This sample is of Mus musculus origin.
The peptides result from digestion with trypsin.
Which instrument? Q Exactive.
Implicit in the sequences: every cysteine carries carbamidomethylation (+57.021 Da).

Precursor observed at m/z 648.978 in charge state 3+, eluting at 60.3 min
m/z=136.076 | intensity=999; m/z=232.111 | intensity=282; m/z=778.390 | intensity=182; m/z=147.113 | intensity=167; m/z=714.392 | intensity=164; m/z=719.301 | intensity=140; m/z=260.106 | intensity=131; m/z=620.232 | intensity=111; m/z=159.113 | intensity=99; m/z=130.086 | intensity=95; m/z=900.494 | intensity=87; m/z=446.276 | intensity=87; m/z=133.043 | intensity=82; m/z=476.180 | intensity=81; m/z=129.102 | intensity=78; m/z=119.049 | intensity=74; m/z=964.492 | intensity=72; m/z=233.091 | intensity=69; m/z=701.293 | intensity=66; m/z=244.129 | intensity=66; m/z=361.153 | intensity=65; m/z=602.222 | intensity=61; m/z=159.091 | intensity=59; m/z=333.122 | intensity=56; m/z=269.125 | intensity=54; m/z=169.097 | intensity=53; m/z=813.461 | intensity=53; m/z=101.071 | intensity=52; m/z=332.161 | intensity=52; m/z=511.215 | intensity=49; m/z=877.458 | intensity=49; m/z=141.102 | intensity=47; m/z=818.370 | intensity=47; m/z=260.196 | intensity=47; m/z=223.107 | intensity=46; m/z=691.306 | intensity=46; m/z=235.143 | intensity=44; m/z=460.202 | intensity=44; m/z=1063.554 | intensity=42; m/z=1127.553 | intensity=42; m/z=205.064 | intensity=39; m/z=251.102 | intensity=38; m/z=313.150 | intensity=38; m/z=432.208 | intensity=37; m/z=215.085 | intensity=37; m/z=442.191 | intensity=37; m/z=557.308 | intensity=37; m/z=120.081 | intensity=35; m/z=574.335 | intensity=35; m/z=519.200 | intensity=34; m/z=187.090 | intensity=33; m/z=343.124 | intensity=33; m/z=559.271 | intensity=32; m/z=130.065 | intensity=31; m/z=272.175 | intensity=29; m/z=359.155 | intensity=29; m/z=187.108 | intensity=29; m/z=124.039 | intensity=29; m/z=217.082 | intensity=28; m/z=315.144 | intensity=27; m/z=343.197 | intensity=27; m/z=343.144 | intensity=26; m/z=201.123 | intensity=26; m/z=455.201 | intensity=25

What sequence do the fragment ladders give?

Precursor m/z 648.978, charge 3+, neutral mass 1943.912 Da.

With water plus a proton (19.018) as the starting point, the y ladder from the C-terminus reads:
y1 147.113: +128.095 = K
y2 260.196: +113.083 = L/I
y3 446.276: +186.080 = W
y4 574.335: +128.059 = Q
y6 778.390: +204.055 = maybe G + M(+15.99); order not shown
y7 877.458: +99.068 = V
y8 964.492: +87.034 = S
y9 1127.553: +163.061 = Y
Remainder from the last y ion to MH+: 817.37 = residues left unassigned

b fragments, read from the N-terminus, starting with one proton (1.007):
b2 260.106: +259.099 = maybe C(+57.02) + V, or M + Q; order not shown
b3 361.153: +101.047 = T
b4 476.180: +115.027 = D
b6 620.232: +144.052 = maybe G + S; order not shown
b7 719.301: +99.069 = V
b8 818.370: +99.069 = V

The steps fix (259.099 Da)TD(144.052 Da)VVYSV(204.055 Da)QWLK, where a mass stands for residues that they leave open. Mass does not tell L from I, so L stands for either.

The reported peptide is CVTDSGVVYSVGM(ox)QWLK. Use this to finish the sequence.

C(cam)V accounts for the 259.099 gap (calc. 259.099).
SG accounts for the 144.052 gap (calc. 144.053).
GM(ox) accounts for the 204.055 gap (calc. 204.057).
The whole peptide comes to 1943.912 Da, against 1943.912 measured.

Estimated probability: 99%
Fragment annotation:
mz,ion
101.071,Imm-Q
129.102,y1-H2O
130.086,y1-NH3
133.043,a1
136.076,Imm-Y
147.113,y1
159.091,Imm-W
159.113,internal-SV-CO
169.097,internal-SV-H2O
187.108,internal-SV
201.123,internal-VT
205.064,internal-GM(ox)
217.082,internal-TD
223.107,internal-YS-CO
232.111,a2
233.091,internal-YS-H2O
244.129,internal-SGV
251.102,internal-YS
260.106,b2
260.196,y2
315.144,internal-QW
333.122,internal-GM(ox)Q
343.144,b3-H2O
343.197,internal-SGVV
359.155,internal-DSGV
361.153,b3
446.276,y3
476.180,b4
519.200,internal-GM(ox)QW
557.308,y4-NH3
574.335,y4
602.222,b6-H2O
620.232,b6
691.306,a7
701.293,b7-H2O
714.392,y6-CH4SO
719.301,b7
778.390,y6
813.461,y7-CH4SO
818.370,b8
877.458,y7
900.494,y8-CH4SO
964.492,y8
1063.554,y9-CH4SO
1127.553,y9